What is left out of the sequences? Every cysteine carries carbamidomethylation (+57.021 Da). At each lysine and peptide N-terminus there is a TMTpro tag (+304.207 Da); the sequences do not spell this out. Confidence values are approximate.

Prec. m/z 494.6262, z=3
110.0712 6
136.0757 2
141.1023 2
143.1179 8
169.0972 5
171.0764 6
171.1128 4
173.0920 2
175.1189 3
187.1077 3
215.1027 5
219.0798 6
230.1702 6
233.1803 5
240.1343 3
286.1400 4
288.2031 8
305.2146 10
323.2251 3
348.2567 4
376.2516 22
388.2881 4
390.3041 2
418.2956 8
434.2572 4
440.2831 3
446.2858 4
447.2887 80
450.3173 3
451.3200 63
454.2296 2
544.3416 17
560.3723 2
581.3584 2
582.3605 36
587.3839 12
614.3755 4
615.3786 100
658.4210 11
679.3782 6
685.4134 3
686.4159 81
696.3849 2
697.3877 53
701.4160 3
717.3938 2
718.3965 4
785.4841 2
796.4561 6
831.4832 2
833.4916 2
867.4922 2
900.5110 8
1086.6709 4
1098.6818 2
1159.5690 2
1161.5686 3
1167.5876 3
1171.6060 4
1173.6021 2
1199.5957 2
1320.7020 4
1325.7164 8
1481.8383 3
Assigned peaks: 451.3200 is y1 +K | 582.3605 is y2 +M | 697.3877 is y3 +D | 796.4561 is y4 +V | 867.4922 is y5 +A | 376.2516 is b1 +A | 447.2887 is b2 +A | 544.3416 is b3 +P | 615.3786 is b4 +A | 686.4159 is b5 +A | 785.4841 is b6 +V | 900.5110 is b7 +D | 679.3782 is y3-H2O | 348.2567 is a1 | 587.3839 is a4 | 658.4210 is a5 | 141.1023 is AP-CO internal | 143.1179 is AV-CO internal | 169.0972 is AP internal | 171.1128 is AV internal | 187.1077 is VD-CO internal | 215.1027 is VD internal | 240.1343 is APA internal | 286.1400 is AVD internal | 454.2296 is PAAVD internal | 305.2146 is cleaved tag
Candidate sequences:
1) AAPAAVDMK (prob. 99%)
PTMs: only the fixed ones
Molecular formula: C53[13C]14H114N12[15N]4O18S
Theoretical neutral mass: 1480.8569 Da
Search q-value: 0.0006
Source protein: 5'-nucleotidase domain containing 3 (Nt5dc3, D3ZAI6)
Residues: 44-52
Taxon: Rattus norvegicus
Neutral mass: 1480.857 Da

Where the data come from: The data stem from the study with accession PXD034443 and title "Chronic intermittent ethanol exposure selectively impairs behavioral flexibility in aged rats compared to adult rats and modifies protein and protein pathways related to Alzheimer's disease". The sample was obtained from Rattus norvegicus. Conditions of this sample: material: hippocampus; time: young adult (8 weeks old at start); tmt mix: ethanol gavage and water gavage rats; fraction: 3. Proteins were cut into peptides with trypsin. Data were collected on Q Exactive HF.